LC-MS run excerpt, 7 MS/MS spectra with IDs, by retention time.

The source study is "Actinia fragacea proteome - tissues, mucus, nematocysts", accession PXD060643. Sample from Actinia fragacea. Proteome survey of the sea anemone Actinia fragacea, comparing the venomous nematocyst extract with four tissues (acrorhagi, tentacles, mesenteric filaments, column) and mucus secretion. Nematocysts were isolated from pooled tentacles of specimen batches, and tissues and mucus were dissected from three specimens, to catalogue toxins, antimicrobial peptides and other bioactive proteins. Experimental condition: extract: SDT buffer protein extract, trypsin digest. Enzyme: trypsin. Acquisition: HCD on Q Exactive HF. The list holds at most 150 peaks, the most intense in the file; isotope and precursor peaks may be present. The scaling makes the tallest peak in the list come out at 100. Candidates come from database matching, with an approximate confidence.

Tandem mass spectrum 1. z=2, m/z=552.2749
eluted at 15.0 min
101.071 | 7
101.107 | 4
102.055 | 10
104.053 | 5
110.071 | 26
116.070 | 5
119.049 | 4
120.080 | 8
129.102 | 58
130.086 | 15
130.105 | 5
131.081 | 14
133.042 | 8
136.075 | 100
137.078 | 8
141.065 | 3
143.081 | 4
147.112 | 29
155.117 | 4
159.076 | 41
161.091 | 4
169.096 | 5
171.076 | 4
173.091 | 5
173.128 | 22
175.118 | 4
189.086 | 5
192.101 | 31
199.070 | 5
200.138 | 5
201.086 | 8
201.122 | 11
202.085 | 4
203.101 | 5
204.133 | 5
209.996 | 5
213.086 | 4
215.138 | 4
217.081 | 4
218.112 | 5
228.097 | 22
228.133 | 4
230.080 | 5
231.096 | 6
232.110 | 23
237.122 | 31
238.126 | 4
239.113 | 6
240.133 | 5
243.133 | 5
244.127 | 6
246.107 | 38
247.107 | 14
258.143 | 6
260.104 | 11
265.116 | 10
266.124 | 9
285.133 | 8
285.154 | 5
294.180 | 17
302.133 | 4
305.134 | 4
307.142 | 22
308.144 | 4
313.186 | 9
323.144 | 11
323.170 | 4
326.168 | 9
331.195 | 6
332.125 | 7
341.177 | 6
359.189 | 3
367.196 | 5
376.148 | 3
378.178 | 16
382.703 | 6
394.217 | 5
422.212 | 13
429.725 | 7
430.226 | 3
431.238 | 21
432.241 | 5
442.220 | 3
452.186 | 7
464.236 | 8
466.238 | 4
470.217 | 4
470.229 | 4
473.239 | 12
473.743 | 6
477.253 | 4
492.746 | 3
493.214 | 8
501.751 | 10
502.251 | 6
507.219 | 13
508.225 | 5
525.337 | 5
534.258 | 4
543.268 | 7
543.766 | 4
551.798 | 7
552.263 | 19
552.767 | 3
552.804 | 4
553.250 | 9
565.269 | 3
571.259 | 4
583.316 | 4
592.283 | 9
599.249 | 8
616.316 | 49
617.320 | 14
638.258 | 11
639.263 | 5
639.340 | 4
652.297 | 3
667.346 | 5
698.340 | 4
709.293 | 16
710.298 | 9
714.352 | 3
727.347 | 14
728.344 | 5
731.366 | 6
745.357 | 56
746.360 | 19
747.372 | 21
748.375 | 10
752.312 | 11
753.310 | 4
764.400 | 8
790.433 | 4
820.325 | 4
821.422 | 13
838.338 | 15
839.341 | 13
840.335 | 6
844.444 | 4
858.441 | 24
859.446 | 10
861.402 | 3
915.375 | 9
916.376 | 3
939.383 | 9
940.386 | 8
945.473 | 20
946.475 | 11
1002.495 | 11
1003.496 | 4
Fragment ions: y1 at 147.112, y2 at 294.180, y3 at 431.238, y5 at 616.316, y6 at 745.357, y7 at 858.441, y7++ at 429.725, y8 at 945.473, y8++ at 473.239, y9 at 1002.495, y9++ at 501.751, b2 at 159.076, b3 at 246.107, b4 at 359.189, y1-H2O at 129.102, y1-NH3 at 130.086, y6-H2O at 727.347, y8-H2O++ at 464.236, y9-H2O++ at 492.746, b2-H2O at 141.065, b3-H2O at 228.097, b4-H2O at 341.177, b9-H2O++ at 470.217, a2 at 131.081, a3 at 218.112, a4 at 331.195, prec-H2O++ at 543.268, internal GSL-H2O at 240.133, internal GSL at 258.143, internal GQH at 323.144, internal EGQH at 452.186, imm(Q) at 101.071, imm(K) at 101.107, imm(E) at 102.055, imm(H) at 110.071, imm(F) at 120.080, y1-H2O 13C at 130.105, y7++ 13C at 430.226, y3 13C at 432.241, y8++ 13C at 473.743, y9++ 13C at 502.251, prec-H2O++ 13C at 543.766, y5 13C at 617.320, y6-H2O 13C at 728.344, y6 13C at 746.360, y7 13C at 859.446, y8 13C at 946.475, y9 13C at 1003.496
Hits:
- TGSLEGQHFK, probability 99%

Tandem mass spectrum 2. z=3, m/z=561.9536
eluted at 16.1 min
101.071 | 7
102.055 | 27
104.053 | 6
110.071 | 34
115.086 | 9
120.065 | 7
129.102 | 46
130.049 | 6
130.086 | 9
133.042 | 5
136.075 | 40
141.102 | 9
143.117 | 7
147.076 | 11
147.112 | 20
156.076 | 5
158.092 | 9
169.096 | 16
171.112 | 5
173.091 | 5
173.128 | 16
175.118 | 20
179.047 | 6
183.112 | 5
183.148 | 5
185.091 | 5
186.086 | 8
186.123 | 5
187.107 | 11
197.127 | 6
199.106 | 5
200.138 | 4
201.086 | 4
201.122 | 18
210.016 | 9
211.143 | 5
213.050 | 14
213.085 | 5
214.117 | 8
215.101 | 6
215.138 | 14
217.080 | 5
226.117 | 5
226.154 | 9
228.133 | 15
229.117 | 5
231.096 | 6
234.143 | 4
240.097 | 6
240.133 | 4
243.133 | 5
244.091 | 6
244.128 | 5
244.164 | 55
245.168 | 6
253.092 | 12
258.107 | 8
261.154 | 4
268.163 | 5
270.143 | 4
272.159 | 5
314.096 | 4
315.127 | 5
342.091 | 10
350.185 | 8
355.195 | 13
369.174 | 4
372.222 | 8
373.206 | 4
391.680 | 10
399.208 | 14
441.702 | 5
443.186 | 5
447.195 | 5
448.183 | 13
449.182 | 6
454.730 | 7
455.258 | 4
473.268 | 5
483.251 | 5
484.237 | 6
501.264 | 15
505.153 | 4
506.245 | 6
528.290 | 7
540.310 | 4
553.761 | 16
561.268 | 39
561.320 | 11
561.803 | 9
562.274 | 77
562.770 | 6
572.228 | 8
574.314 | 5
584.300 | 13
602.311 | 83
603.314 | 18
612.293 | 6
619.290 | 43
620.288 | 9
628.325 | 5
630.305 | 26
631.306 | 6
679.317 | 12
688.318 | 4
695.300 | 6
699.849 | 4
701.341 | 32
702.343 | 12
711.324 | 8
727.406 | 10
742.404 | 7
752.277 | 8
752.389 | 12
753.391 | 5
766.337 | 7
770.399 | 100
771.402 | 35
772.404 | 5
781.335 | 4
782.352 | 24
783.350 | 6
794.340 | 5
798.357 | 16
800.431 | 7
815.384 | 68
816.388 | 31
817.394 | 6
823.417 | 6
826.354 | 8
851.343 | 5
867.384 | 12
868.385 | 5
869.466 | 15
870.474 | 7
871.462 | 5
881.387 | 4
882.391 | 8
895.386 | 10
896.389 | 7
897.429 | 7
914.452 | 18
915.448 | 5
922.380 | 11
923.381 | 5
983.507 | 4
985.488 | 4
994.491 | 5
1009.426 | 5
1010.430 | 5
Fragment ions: y1 at 147.112, y2 at 244.164, y3 at 373.206, y3++ at 187.107, y4 at 501.264, y5 at 630.305, y6 at 701.341, y7 at 815.384, y8 at 914.452, y9 at 985.488, b4 at 372.222, b5 at 473.268, b6 at 602.311, b7++ at 350.185, b8 at 770.399, b9 at 869.466, b10 at 983.507, y1-H2O at 129.102, y1-NH3 at 130.086, y2-H2O at 226.154, y4-H2O at 483.251, y4-NH3 at 484.237, y5-H2O at 612.293, y7-NH3 at 798.357, y8-NH3 at 897.429, b2-NH3 at 199.106, b4-NH3 at 355.195, b5-H2O at 455.258, b5-H2O++ at 228.133, b6-H2O at 584.300, b8-H2O at 752.389, a6 at 574.314, a8 at 742.404, internal PA-CO at 141.102, internal AV-CO at 143.117, internal NA-CO at 158.092, internal PA at 169.096, internal AV at 171.112, internal AE-CO at 173.091, internal VT-CO at 173.128, internal VT-H2O at 183.112, internal NA at 186.086, internal VN-CO at 186.123, internal AE at 201.086, internal VT at 201.122, internal TE-H2O at 213.085, internal VN at 214.117, internal SGV-H2O at 226.117, internal TE at 231.096, internal EQ-H2O at 240.097, internal SGV at 244.128, internal EQ at 258.107, internal PAV at 268.163, internal NAE at 315.127, internal NAEQ at 443.186, imm(Q) at 101.071, imm(E) at 102.055, y2 13C at 245.168, b6 13C at 603.314, y5 13C at 631.306, y6 13C at 702.343, b8-H2O 13C at 753.391, b8 13C at 771.402, b8 13C2 at 772.404, y7 13C at 816.388, y7 13C2 at 817.394, b9 13C at 870.474, y8 13C at 915.448
Hits:
- KSGVTEPAVNAEQEPK, probability 99%

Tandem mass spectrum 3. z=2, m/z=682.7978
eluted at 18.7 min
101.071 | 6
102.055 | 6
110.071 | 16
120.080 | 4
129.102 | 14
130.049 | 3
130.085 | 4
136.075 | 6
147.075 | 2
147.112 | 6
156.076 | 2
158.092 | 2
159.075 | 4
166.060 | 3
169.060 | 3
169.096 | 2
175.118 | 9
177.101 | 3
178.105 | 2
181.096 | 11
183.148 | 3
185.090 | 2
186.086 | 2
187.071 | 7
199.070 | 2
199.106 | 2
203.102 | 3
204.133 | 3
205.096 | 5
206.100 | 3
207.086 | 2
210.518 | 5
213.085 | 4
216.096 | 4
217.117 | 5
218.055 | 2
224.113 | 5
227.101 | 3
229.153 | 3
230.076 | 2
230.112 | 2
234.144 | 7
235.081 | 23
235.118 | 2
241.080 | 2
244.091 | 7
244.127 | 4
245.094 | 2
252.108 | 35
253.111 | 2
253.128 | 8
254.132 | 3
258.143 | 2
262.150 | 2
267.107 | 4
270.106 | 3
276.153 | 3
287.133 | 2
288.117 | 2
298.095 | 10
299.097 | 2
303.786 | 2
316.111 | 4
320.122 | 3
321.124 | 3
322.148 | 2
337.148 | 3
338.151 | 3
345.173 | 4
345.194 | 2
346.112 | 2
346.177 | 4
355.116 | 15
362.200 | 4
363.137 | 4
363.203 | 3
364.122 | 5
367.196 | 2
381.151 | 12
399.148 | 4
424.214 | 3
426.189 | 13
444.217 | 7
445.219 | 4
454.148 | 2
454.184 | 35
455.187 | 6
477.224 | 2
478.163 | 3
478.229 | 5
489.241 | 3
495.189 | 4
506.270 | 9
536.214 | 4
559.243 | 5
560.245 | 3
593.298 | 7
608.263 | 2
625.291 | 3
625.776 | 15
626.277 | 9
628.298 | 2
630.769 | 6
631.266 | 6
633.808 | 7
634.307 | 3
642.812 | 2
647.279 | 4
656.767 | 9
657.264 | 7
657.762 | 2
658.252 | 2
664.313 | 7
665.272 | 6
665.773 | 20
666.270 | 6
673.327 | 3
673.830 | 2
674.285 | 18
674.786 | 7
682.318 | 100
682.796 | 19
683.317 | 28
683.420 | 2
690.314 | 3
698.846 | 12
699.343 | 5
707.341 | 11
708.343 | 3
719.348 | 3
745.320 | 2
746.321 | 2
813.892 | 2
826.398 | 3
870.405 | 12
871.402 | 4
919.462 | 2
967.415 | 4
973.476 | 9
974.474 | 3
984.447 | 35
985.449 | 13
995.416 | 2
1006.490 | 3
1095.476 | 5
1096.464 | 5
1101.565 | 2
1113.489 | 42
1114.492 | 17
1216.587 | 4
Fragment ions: y1 at 175.118, y2 at 262.150, y4 at 506.270, y5 at 593.298, y6 at 707.341, y7 at 870.405, y8 at 984.447, y9 at 1113.489, y10++ at 625.776, b2 at 252.108, b3 at 381.151, b4 at 495.189, b5 at 658.252, y1-NH3 at 158.092, y4-NH3 at 489.241, y6-NH3 at 690.314, y6-H2O++ at 345.173, y8-NH3 at 967.415, y9-H2O at 1095.476, y9-NH3 at 1096.464, b2-NH3 at 235.081, b3-H2O at 363.137, b3-NH3 at 364.122, b4-NH3 at 478.163, a2 at 224.113, prec-NH3++ at 674.285, prec++ at 682.796, internal SP at 185.090, internal EN-CO at 216.096, internal EN at 244.091, internal HE at 267.107, imm(E) at 102.055, imm(H) at 110.071, imm(F) at 120.080, imm(Y) at 136.075, internal EN 13C at 245.094, b2 13C at 253.111, y10++ 13C at 626.277, prec-NH3++ 13C at 674.786, y6 13C at 708.343, y7 13C at 871.402, y8 13C at 985.449, y9 13C at 1114.492
Hits:
- NHENYNSPFSR, probability 99%

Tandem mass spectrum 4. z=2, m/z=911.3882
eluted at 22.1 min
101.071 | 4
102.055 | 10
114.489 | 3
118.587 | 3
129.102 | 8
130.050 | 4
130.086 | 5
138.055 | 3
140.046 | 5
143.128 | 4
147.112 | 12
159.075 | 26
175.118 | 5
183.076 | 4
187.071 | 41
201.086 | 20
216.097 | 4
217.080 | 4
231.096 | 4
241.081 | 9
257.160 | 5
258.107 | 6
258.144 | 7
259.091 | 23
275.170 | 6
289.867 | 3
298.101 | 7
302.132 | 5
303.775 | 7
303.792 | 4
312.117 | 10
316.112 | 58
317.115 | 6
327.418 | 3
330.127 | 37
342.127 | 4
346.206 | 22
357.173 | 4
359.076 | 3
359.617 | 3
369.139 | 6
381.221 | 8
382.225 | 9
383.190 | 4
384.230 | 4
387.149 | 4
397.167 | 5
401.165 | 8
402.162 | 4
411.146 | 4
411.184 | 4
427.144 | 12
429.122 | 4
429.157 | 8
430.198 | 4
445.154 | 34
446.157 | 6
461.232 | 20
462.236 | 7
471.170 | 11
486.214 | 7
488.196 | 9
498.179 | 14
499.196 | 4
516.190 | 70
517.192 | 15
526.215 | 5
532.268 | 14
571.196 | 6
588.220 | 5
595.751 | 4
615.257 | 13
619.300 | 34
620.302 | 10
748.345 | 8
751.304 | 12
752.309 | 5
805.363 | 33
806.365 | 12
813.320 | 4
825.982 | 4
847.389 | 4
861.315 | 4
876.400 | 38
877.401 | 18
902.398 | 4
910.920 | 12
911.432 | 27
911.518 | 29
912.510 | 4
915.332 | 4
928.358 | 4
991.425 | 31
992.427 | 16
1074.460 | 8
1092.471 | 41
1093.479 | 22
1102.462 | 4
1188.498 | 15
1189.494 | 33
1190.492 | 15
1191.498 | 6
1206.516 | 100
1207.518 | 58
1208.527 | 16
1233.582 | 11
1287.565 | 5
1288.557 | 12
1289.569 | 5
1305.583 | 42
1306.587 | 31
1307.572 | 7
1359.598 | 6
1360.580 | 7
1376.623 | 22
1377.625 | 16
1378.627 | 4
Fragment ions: y1 at 147.112, y2 at 275.170, y3 at 346.206, y4 at 461.232, y5 at 532.268, y6 at 619.300, y7 at 748.345, y8 at 805.363, y9 at 876.400, y10 at 991.425, y11 at 1092.471, y12 at 1206.516, y13 at 1305.583, y14 at 1376.623, b2 at 187.071, b3 at 316.112, b4 at 445.154, b5 at 516.190, b6 at 615.257, y1-H2O at 129.102, y1-NH3 at 130.086, y2-H2O at 257.160, y2-NH3 at 258.144, y11-H2O at 1074.460, y12-H2O at 1188.498, y12-NH3 at 1189.494, y13-H2O at 1287.565, y13-NH3 at 1288.557, y14-NH3 at 1359.598, b3-H2O at 298.101, b4-H2O at 427.144, b5-H2O at 498.179, b8-NH3 at 813.320, a2 at 159.075, a5 at 488.196, internal AE-H2O at 183.076, internal AE at 201.086, internal NT at 216.097, internal TD at 217.080, internal EE-CO at 231.096, internal EE-H2O at 241.081, internal AGE at 258.107, internal EE at 259.091, internal AEE-H2O at 312.117, internal AEE at 330.127, internal AEEA at 401.165, internal NTDA at 402.162, imm(Q) at 101.071, imm(E) at 102.055, b3 13C at 317.115, b4 13C at 446.157, y4 13C at 462.236, b5 13C at 517.192, y6 13C at 620.302, y8 13C at 806.365, y9 13C at 877.401, y10 13C at 992.427, y11 13C at 1093.479, y12-NH3 13C at 1190.492, y12-NH3 13C2 at 1191.498, y12 13C at 1207.518, y12 13C2 at 1208.527, y13-NH3 13C at 1289.569, y13 13C at 1306.587, y14 13C at 1377.625, y14 13C2 at 1378.627
Hits:
- DAEEAVNTDAGESADAQK picked at isotope +1, probability 99%

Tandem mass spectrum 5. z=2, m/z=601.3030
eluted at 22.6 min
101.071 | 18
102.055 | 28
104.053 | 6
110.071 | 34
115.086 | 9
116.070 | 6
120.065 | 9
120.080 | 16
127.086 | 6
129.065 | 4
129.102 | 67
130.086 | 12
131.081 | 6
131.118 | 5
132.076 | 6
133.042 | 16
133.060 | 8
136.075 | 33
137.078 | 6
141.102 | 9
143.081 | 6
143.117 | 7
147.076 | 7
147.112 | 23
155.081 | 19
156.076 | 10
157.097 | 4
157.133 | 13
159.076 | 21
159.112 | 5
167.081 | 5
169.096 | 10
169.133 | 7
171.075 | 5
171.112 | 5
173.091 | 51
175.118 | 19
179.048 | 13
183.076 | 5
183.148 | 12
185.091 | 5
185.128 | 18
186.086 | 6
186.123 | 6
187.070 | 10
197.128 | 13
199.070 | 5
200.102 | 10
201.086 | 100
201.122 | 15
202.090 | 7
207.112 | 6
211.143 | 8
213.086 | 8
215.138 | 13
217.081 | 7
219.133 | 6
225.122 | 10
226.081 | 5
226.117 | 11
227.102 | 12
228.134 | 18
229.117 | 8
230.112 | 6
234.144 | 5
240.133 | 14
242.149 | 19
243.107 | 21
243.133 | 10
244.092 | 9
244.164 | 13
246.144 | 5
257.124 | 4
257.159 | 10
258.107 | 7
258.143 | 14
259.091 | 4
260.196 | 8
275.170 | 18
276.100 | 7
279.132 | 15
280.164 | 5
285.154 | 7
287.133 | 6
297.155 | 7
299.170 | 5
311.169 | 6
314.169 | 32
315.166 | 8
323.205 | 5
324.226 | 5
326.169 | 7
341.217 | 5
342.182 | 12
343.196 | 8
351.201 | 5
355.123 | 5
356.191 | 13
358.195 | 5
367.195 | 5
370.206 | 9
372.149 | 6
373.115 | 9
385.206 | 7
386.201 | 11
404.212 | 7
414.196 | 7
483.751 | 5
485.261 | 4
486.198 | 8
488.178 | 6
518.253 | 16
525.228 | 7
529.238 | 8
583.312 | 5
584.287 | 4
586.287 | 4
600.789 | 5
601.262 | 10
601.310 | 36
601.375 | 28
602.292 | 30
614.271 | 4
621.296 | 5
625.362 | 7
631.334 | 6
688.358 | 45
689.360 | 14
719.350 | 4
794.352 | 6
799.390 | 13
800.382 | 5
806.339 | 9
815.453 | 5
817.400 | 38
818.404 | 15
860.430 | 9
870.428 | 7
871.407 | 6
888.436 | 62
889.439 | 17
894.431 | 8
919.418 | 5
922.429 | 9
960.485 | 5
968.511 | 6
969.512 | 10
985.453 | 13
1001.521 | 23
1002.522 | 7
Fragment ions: y1 at 147.112, y2 at 275.170, y3 at 404.212, y4 at 518.253, y5 at 631.334, y6 at 688.358, y7 at 817.400, y8 at 888.436, y9 at 1001.521, b2 at 201.086, b3 at 314.169, b4 at 385.206, y1-H2O at 129.102, y1-NH3 at 130.086, y2-H2O at 257.159, y2-NH3 at 258.143, y3-H2O at 386.201, y7-H2O at 799.390, y8-H2O at 870.428, y8-NH3 at 871.407, b2-H2O at 183.076, b4-H2O at 367.195, a2 at 173.091, internal AEG at 258.107, internal GLN at 285.154, internal NEQ at 372.149, internal EGLN at 414.196, imm(Q) at 101.071, imm(E) at 102.055, b2 13C at 202.090, y6 13C at 689.360, y7 13C at 818.404, y8 13C at 889.439, y9 13C at 1002.522
Hits:
- AELAEGLNEQK, probability 99%

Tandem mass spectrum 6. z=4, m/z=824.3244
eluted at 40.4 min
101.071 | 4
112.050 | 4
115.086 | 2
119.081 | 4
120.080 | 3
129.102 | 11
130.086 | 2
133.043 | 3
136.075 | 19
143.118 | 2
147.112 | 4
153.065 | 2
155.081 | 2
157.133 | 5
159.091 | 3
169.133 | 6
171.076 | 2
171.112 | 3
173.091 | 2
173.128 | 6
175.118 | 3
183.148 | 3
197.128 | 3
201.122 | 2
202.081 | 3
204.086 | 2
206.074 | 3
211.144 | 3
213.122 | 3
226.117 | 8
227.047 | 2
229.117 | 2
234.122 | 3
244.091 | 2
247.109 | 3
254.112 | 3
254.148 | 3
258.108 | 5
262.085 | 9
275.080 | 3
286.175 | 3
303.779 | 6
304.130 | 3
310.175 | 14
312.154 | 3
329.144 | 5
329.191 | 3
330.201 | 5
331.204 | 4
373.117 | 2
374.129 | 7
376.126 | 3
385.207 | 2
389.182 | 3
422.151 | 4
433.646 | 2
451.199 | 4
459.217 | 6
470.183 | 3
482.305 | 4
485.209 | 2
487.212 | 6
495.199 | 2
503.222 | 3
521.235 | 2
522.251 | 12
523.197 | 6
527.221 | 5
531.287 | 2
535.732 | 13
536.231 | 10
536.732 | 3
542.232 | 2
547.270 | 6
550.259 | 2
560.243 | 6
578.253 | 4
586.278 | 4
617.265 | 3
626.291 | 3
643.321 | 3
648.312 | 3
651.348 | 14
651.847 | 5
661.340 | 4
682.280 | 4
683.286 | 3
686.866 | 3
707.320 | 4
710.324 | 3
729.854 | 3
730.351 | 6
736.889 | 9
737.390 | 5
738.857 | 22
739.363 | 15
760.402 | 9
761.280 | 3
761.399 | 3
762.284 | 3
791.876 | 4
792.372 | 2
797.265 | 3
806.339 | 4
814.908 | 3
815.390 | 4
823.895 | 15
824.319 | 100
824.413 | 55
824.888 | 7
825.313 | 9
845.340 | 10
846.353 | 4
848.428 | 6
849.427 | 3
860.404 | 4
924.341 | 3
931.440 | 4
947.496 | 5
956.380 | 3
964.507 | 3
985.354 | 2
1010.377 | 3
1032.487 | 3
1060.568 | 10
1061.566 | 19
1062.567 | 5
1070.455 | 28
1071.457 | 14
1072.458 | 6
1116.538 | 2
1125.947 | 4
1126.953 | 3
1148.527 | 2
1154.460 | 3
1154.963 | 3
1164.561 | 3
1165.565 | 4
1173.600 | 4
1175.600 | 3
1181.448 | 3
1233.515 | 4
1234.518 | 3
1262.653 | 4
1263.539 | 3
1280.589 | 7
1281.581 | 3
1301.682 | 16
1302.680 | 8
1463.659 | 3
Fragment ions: y1 at 147.112, y2 at 310.175, y4 at 522.251, y5 at 682.280, y6 at 845.340, y7++ at 487.212, y8 at 1070.455, y8++ at 535.732, y9 at 1233.515, y9++ at 617.265, y20++ at 1125.947, y21++ at 1154.460, b2 at 262.085, b3 at 376.126, b4 at 523.197, b7 at 797.265, b9 at 985.354, y1-H2O at 129.102, y1-NH3 at 130.086, y7-NH3 at 956.380, y8-NH3++ at 527.221, a4 at 495.199, internal GGS at 202.081, internal C[+57.0215]GG at 275.080, internal C[+57.0215]PD at 373.117, internal YPQ at 389.182, internal C[+57.0215]KDV at 503.222, imm(Q) at 101.071, imm(F) at 120.080, imm(C(cam)) at 133.043, imm(Y) at 136.075, y8++ 13C at 536.231, y8++ 13C2 at 536.732, y5 13C at 683.286, y8 13C at 1071.457, y8 13C2 at 1072.458, y21++ 13C at 1154.963, y9 13C at 1234.518
Hits:
- TC[+57.0215]NFC[+57.0215]GGSTGGGGGN[+0.9840]GDC[+57.0215]KDVYPQYC[+57.0215]PDYK picked at isotope +2, probability 90%

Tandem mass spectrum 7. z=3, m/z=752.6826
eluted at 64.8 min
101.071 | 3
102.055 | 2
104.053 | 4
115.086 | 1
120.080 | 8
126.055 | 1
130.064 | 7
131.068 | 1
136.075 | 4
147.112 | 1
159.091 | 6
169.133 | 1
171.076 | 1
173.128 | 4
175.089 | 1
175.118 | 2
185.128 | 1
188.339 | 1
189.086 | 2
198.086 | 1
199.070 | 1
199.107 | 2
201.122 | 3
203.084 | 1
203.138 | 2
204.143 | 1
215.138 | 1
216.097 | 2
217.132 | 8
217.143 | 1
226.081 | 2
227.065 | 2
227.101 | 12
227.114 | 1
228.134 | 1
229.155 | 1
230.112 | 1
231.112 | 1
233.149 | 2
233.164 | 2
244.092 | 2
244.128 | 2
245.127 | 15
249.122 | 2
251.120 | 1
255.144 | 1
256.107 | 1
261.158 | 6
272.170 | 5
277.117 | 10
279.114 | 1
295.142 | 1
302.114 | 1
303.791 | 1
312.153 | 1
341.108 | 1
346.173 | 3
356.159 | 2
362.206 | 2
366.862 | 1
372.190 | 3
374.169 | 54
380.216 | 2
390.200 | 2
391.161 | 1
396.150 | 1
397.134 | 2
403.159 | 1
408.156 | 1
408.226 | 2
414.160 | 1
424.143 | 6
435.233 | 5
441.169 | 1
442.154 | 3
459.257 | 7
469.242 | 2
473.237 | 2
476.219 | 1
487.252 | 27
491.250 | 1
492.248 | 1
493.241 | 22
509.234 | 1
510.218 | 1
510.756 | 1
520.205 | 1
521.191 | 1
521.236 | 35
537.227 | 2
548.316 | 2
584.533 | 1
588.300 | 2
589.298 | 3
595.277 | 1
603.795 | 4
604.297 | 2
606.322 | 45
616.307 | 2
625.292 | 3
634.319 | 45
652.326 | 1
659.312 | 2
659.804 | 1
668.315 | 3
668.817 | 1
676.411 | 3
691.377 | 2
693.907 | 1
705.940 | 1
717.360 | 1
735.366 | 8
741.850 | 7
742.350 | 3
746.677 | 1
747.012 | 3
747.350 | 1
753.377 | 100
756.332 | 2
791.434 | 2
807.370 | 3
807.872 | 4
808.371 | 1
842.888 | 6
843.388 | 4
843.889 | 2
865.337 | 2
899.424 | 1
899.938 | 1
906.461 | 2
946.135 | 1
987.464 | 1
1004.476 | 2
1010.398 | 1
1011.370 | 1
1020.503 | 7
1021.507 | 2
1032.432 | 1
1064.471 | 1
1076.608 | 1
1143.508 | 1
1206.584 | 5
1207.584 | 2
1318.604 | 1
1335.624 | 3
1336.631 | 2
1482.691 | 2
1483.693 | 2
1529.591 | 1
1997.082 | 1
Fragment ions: y1 at 175.118, y2 at 272.170, y3 at 435.233, y4 at 548.316, y5 at 676.411, y6 at 791.434, y7 at 906.461, y8 at 1020.503, y8++ at 510.756, y9 at 1206.584, y9++ at 603.795, y10 at 1335.624, y10++ at 668.315, y11 at 1482.691, y11++ at 741.850, y12++ at 807.370, y13++ at 842.888, y14++ at 899.424, b2 at 244.092, y2-NH3 at 255.144, y9-NH3++ at 595.277, y10-NH3 at 1318.604, y10-H2O++ at 659.312, y10-NH3++ at 659.804, b2-H2O at 226.081, b2-NH3 at 227.065, b3-NH3 at 341.108, b4-H2O at 441.169, b4-NH3 at 442.154, b6-H2O at 625.292, b7-H2O at 756.332, b9-H2O at 1032.432, a1 at 101.071, a2 at 216.097, prec-H2O+++ at 746.677, prec-NH3+++ at 747.012, internal MFE at 408.156, imm(E) at 102.055, imm(M) at 104.053, imm(F) at 120.080, imm(Y) at 136.075, imm(W) at 159.091, y9++ 13C at 604.297, y10++ 13C at 668.817, y11++ 13C at 742.350, prec-NH3+++ 13C at 747.350, y12++ 13C at 807.872, y12++ 13C2 at 808.371, y13++ 13C at 843.388, y13++ 13C2 at 843.889, y8 13C at 1021.507, y9 13C at 1207.584, y10 13C at 1336.631, y11 13C at 1483.693
Hits:
- QDNTLAMFEWNDDKLYPR, probability 99%